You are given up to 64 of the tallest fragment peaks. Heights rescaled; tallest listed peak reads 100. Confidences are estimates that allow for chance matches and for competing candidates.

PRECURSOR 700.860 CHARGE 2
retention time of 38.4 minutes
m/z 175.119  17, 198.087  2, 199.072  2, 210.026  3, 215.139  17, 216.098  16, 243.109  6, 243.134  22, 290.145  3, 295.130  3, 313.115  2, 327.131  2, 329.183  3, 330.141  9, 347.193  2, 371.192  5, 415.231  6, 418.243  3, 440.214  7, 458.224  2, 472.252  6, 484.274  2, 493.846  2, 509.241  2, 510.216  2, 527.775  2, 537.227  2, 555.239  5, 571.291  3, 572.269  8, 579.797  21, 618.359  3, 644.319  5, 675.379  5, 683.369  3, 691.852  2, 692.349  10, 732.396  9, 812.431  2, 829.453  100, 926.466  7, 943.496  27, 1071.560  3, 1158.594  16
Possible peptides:
  LESQNPGGSIKDR (confidence 0.99)
Elemental formula: C57H97N19O22 | Theoretical neutral mass: 1399.7056 Da | Taxon: Pseudomonas aeruginosa
Ions assigned: {"y1": 175.119, "y2": 290.145, "y3": 418.243, "y5": 618.359, "y6": 675.379, "y7": 732.396, "y8": 829.453, "y8^2": 415.231, "y9": 943.496, "y9^2": 472.252, "y10": 1071.560, "y11": 1158.594, "y11^2": 579.797, "y12^2": 644.319, "b2": 243.134, "b4": 458.224, "b5": 572.269, "y8-NH3": 812.431, "y9-NH3": 926.466, "b4-H2O": 440.214, "b5-NH3": 555.239, "a2": 215.139, "precursor-H2O^2": 691.852, "precursor-NH3^2": 692.349, "internal SQ-H2O": 198.087, "internal SQ": 216.098, "internal QN": 243.109, "internal SQN": 330.141}

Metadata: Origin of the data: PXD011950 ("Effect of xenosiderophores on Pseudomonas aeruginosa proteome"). Sample organism: Pseudomonas aeruginosa PAO1. Recorded for this sample: strain: PAO1; material: cell lysate; medium: iron-starvation medium. Proteins were digested with trypsin. MS/MS acquired on Q Exactive.